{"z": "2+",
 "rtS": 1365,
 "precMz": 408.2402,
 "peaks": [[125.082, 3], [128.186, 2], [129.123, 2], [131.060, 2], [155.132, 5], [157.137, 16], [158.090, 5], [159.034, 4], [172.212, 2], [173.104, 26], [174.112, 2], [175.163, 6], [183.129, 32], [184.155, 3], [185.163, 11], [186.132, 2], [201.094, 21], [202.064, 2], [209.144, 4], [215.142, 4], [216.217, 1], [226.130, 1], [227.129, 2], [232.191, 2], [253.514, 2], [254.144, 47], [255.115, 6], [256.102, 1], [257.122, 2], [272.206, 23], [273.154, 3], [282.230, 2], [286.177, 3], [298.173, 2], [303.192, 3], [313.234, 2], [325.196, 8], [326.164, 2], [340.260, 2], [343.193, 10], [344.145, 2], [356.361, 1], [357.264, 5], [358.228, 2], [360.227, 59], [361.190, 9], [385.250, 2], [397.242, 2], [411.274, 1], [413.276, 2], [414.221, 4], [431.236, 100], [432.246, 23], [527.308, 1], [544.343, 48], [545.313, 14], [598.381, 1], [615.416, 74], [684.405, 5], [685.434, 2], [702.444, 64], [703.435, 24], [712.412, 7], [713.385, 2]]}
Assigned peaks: 431.236 = y5 | 385.250 = b4 | 158.090 = y1-17
Candidate: LSALAGAGR, tentative
Precursor neutral mass: 814.466 Da

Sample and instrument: Recorded for this sample: run type: standard. The fragments were produced by HCD. No biological sample was used; the peptides were synthesised.